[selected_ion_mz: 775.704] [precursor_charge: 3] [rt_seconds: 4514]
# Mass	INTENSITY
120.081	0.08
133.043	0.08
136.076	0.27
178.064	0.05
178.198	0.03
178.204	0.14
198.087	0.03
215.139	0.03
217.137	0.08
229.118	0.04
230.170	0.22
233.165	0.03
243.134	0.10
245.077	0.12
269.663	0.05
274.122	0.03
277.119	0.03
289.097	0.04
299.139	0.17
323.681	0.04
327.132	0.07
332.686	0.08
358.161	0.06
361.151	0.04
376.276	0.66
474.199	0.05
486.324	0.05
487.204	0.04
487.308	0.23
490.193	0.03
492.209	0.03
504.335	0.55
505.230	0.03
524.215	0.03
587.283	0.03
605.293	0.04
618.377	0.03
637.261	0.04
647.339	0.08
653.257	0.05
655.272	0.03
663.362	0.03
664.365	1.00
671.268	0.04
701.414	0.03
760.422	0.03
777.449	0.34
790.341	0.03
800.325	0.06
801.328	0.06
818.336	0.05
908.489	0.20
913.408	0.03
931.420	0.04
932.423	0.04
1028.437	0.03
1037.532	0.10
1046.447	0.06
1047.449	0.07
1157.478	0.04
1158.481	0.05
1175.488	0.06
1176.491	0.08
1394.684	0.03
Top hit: YYGGTEFIDELEMLC[Carbamidomethyl]QK[TMT6plex]
Certainty: 0.99
PTMs: carbamidomethylation on C15 and a TMT 6/10/11-plex tag on K17
Formula: C101[13C]4H158N21[15N]O33S2
Intensity explained: 87%
Taxon: Mus musculus
Precursor neutral mass: 2324.090 Da
Order not fixed by the main ion series: G3-E6
Explained peaks:
imm. F	120.081
imm. C(cam)	133.043
imm. Y	136.076
internal EL-CO	215.139
internal ID	229.118
tag ion	230.170
internal EL	243.134
internal DE	245.077
internal LC[Carbamidomethyl]	274.122
internal EF	277.119
internal C[Carbamidomethyl]Q	289.097
a2	299.139
b2	327.132
y3^2	332.686
internal IDE	358.161
y1	376.276
y2-H2O	486.324
internal DELE	487.204
y2-NH3	487.308
y2	504.335
internal EFID	505.230
b5-H2O	524.215
y3-NH3	647.339
b6-H2O	653.257
y3	664.365
b6	671.268
y4-NH3	760.422
y4	777.449
a7	790.341
b7-H2O	800.325
b7-H2O M+1	801.328
b7	818.336
y5	908.489
b8-H2O	913.408
b8	931.420
b8 M+1	932.423
b9-H2O	1028.437
y6	1037.532
b9	1046.447
b9 M+1	1047.449
b10-H2O	1157.478
b10-H2O M+1	1158.481
b10	1175.488
b10 M+1	1176.491
y9	1394.684

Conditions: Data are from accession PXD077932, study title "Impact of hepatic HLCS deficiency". The material is from Mus musculus. The sample: run type: fraction series; material: liver; genotype: Hlcs floxed; time: 24 h fasted; tmt mix: eGFP-injected control and iCre-injected Hlcs liver knockout; fraction: 16. Cleavage enzyme: trypsin. Fragmentation by HCD; spectra measured on Orbitrap Fusion Lumos.